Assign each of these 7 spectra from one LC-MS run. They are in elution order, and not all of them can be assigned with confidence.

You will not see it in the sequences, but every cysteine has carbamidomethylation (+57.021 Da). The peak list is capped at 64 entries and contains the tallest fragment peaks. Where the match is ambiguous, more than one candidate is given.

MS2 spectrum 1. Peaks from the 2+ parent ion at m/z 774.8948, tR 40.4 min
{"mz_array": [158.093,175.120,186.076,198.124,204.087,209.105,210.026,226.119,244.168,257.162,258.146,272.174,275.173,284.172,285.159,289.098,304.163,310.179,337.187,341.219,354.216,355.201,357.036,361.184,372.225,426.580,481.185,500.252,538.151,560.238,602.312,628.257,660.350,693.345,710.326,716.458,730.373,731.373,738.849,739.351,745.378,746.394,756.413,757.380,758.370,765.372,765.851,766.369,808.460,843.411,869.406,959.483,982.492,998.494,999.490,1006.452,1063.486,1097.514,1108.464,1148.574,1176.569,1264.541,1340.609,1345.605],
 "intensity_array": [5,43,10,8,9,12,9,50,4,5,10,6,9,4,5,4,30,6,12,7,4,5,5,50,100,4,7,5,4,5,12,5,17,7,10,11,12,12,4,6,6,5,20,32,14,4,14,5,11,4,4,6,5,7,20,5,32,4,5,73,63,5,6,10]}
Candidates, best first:
1. LTRDENNYGIPQK isolated at M+1: 0.90
Mods: none; Molecular formula: C66H106N20O23; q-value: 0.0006
Fragment assignments:
  257.162 y2-18
  258.146 y2-17
  275.173 y2
  354.216 b3-17
  355.201 y3-17
  372.225 y3
  1063.486 b9
  1148.574 a10
  1176.569 b10

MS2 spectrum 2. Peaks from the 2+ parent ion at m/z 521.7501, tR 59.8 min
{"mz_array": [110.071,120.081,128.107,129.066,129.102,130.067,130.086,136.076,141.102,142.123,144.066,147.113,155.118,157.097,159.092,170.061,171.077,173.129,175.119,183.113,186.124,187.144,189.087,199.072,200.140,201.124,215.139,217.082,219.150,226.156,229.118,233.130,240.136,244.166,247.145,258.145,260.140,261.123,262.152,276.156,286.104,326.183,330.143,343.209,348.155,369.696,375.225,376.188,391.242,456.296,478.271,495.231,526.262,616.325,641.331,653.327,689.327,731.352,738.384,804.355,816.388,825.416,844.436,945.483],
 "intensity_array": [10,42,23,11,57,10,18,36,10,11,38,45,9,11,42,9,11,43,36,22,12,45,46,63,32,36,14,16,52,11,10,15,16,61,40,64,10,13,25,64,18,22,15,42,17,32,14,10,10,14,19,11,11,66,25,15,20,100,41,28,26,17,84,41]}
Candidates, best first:
1. DTSPYSFPK isolated at M+1: 0.99
Mods: none; Molecular formula: C48H68N10O16; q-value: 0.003; Source protein: Glucose-methanol-choline oxidoreductase N-terminal domain-containing protein (A0A8R1WIU0); Location: 565-573
Fragment assignments:
  120.081 Imm-F
  129.102 y1-18
  130.086 y1-17
  136.076 Imm-Y
  147.113 y1
  189.087 a2
  199.072 b2-18
  217.082 b2
  226.156 y2-18
  244.166 y2
  286.104 b3-18
  348.155 int(SPY)
  369.696 y6^2
  478.271 y4
  641.331 y5
  738.384 y6
  825.416 y7

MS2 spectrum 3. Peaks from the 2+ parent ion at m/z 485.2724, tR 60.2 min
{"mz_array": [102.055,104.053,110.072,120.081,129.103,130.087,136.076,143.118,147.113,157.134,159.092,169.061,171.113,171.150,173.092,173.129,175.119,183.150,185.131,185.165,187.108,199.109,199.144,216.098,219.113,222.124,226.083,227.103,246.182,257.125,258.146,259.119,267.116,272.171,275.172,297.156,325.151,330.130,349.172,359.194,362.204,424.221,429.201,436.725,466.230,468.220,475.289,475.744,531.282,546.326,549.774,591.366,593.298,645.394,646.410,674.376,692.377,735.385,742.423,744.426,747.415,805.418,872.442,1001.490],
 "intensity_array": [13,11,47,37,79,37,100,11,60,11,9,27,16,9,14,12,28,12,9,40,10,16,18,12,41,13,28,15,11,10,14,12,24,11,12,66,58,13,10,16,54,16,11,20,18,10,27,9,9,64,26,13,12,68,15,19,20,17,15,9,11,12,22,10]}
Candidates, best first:
1. AD[Dehydrated]GVVAISQK: 0.90
Mods: dehydration on D2; Molecular formula: C42H72N12O14; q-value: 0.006
Fragment assignments:
  129.103 y1-18
  130.087 y1-17
  147.113 y1
  169.061 b2
  226.083 b3
  258.146 y2-17
  275.172 y2
  297.156 a4
  325.151 b4
  362.204 y3
  424.221 b5
  475.289 y4
  546.326 y5
  645.394 y6
  805.418 b9-18

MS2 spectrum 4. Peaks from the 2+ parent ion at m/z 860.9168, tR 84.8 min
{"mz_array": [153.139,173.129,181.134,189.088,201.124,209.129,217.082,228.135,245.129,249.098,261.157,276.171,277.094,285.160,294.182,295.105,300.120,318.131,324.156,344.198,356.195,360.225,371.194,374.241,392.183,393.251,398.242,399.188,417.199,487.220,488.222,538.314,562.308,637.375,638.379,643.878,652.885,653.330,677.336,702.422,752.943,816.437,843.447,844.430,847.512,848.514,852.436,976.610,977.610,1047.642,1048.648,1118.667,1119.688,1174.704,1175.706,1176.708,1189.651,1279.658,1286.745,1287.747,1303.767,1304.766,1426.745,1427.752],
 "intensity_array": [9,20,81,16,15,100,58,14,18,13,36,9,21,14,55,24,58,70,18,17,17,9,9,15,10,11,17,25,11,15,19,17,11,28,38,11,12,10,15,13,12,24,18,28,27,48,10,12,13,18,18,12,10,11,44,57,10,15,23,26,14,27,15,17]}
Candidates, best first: no confident match

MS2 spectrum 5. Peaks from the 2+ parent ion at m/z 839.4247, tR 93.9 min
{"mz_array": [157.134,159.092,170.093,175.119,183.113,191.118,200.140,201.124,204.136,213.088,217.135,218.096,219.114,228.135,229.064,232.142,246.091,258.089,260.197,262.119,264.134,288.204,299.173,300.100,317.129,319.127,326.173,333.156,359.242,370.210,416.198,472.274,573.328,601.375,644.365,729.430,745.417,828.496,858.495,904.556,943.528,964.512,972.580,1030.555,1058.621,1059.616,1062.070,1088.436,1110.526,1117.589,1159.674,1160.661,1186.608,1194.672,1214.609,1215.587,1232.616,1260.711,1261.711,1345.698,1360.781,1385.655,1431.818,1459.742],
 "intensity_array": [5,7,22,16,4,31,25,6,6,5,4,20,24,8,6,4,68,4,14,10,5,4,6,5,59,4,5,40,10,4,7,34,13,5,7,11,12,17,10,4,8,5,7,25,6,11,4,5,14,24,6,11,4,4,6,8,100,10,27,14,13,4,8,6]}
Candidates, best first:
1. AFNIN[Deamidated]SSDVQEIALR: 0.99
Mods: deamidation on N5; Molecular formula: C72H116N20O26; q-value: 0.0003; Source protein: Adenosine kinase (692855, Q2F635); Location: 236-250
Fragment assignments:
  175.119 y1
  191.118 a2
  219.114 b2
  288.204 y2
  333.156 b3
  359.242 y3
  601.375 y5
  729.430 y6
  828.496 y7
  943.528 y8
  1030.555 y9
  1117.589 y10
  1214.609 y11-18
  1215.587 y11-17
  1232.616 y11
  1345.698 y12
  1459.742 y13

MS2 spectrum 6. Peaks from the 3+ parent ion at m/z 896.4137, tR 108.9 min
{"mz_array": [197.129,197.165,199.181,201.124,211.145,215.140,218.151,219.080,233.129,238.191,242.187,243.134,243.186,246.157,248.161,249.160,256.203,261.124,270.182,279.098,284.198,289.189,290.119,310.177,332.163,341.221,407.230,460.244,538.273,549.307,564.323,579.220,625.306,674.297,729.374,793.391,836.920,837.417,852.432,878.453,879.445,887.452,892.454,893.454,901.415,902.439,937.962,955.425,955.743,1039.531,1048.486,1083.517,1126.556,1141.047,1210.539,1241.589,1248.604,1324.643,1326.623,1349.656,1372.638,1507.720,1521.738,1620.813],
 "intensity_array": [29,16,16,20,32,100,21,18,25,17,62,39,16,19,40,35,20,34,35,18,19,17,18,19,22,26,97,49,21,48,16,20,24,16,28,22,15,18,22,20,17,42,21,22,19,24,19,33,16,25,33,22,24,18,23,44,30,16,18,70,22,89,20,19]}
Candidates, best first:
1. ELYDGSFAMAFVSYRDDGIPYAAK isolated at M+1: 0.90
Mods: none; Molecular formula: C123H176N28O38S; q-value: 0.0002; Source protein: Alpha-galactosidase (692881, Q2F5Z9); Location: 334-357
Fragment assignments:
  201.124 y2-17
  215.140 a2
  218.151 y2
  243.134 b2
  289.189 y3
  549.307 y5
  836.920 y15^2
  837.417 y15^2+i
  902.439 y16^2
  937.962 y17^2
  1083.517 y20^2
  1141.047 y21^2

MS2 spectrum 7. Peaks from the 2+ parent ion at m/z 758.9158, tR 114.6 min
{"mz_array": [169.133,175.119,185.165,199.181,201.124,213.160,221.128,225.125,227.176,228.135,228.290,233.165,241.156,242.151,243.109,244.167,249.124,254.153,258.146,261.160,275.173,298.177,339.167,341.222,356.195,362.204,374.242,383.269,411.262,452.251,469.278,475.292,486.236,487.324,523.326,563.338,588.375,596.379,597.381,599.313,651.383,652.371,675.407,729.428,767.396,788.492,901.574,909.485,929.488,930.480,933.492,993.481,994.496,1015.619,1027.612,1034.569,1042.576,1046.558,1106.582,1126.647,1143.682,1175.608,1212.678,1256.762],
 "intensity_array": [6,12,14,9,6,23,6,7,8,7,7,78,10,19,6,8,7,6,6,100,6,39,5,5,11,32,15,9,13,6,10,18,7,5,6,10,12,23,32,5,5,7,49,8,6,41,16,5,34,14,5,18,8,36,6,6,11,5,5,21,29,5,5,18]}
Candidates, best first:
1. [Delta:H(2)C(2)]-TLGILPEIGFQM[Oxidation]R: 0.40
Fragment assignments:
  175.119 y1
  213.160 a2
  241.156 b2
  298.177 b3
  383.269 a4
  411.262 b4
  767.396 y6
  929.488 y8-64
  993.481 y8
  1042.576 y9-64
  1106.582 y9
  1212.678 y11-64

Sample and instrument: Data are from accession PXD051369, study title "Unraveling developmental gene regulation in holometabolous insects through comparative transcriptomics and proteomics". Organism: Bombyx mori. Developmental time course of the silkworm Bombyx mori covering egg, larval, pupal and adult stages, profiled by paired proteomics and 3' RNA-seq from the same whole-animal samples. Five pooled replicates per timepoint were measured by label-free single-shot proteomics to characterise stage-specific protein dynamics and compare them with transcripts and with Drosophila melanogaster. Recorded for this sample: material: whole animal; time: pupa, day 3 post-pupation; stage: pupa. Proteolytic enzyme: trypsin. Fragmentation: HCD; instrument: Orbitrap Exploris 480.